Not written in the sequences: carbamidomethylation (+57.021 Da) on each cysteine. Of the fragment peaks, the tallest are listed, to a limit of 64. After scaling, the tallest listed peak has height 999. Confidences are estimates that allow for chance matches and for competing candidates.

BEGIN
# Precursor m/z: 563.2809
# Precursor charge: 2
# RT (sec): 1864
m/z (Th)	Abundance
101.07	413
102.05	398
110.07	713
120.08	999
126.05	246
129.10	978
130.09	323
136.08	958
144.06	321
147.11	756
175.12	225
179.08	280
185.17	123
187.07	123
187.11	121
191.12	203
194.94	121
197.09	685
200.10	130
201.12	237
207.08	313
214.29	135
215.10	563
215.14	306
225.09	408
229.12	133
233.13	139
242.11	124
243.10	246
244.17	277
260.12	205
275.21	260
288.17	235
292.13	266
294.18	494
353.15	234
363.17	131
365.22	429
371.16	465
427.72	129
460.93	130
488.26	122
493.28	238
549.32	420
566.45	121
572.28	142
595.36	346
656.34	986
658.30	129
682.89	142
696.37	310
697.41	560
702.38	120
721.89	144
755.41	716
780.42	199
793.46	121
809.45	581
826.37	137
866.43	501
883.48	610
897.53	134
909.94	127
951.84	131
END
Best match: [Acetyl]-EAQVYQAFK (99%)
Modified residues: acetylation on the N-terminus | Molecular formula: C52H76N12O16 | Intensity explained: 55% | Bond coverage: 7 of 8 | Protein's organism: Homo sapiens | Residues whose order the peaks leave open: E1-A2
Labelled peaks: immonium Q = 101.07; immonium E = 102.05; immonium F = 120.08; y1-H2O+ = 129.10; y1-NH3+ = 130.09; immonium Y = 136.08; a1+ = 144.06; y1+ = 147.11; int AQ = 200.10; a2+ = 215.10; b2-H2O+ = 225.09; b2+ = 243.10; int YQ = 292.13; y2+ = 294.18; b3-H2O+ = 353.15; int YQA = 363.17; y3+ = 365.22; b3+ = 371.16; y4+ = 493.28; y5+ = 656.34; y6+ = 755.41; y7-NH3+ = 866.43; y7+ = 883.48

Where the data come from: Sample source (organism): Homo sapiens. The digest was prepared with trypsin. Fragmentation by HCD.